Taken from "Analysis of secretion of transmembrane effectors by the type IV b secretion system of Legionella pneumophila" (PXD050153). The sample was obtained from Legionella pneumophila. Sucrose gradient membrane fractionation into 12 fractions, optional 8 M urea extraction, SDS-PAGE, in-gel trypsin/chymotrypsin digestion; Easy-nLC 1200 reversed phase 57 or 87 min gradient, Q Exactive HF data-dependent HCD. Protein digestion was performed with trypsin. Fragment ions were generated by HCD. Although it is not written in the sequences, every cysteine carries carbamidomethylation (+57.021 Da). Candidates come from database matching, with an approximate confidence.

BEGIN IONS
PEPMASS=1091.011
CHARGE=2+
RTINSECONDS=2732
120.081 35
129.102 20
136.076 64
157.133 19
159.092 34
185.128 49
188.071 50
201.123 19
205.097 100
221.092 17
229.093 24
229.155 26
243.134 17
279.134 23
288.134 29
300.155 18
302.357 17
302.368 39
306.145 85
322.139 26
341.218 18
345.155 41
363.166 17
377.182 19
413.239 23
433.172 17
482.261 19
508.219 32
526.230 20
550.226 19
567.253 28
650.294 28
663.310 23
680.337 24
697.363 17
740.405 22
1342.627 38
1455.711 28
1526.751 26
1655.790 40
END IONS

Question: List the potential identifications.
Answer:
1) LALDSIEGNHYELAEYGTW [secure, 99%]

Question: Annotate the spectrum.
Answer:
imm. Y: 136.076
a2: 157.133
imm. W: 159.092
b2: 185.128
internal SI: 201.123
y1: 205.097
internal YG: 221.092
internal IE: 243.134
y2-H2O: 288.134
internal ALD: 300.155
y2: 306.145
internal YGT: 322.139
y3-H2O: 345.155
y3: 363.166
b4: 413.239
b5-H2O: 482.261
y4-H2O: 508.219
y4: 526.230
b12-NH3++: 663.310
b12: 1342.627
b13: 1455.711
b14: 1526.751
b15: 1655.790

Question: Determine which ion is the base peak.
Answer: The peak at m/z 205.097 is assigned to y1, which represents the last residue (W), charge 1+.

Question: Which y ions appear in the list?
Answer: y1, y2, y3 and y4.

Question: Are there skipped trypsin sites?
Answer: None.